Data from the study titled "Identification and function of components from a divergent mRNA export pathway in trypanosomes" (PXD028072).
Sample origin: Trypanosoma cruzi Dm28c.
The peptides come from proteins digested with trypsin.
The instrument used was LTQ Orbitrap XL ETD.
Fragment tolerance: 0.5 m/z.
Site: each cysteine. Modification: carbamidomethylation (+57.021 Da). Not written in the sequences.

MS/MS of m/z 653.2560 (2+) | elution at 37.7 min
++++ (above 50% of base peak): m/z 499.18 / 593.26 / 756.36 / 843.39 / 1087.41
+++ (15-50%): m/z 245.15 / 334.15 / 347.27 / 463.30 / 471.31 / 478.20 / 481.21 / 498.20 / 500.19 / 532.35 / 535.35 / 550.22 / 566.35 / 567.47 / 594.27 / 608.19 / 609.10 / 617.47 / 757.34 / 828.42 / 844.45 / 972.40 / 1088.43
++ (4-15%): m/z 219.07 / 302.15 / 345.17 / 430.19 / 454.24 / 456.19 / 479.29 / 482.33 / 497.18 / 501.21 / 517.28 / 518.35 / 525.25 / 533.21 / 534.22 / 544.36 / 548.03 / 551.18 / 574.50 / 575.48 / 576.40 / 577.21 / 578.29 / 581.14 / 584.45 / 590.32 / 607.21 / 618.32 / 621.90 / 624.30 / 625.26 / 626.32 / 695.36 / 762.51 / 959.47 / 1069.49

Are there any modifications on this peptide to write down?
Modifications to report: none.

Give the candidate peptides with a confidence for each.
AFDESYDMGDR [confident]

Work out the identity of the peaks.
219.07 [b2]; 334.15 [b3]; 347.27 [y3]; 463.30 [b4]; 478.20 [y4]; 479.29 [y4 iso1]; 544.36 [y9^2]; 550.22 [b5]; 593.26 [y5]; 594.27 [y5 iso1]; 695.36 [b6-18]; 756.36 [y6]; 757.34 [y6 iso1]; 828.42 [b7]; 843.39 [y7]; 844.45 [y7 iso1]; 959.47 [b8]; 972.40 [y8]; 1087.41 [y9]; 1088.43 [y9 iso1]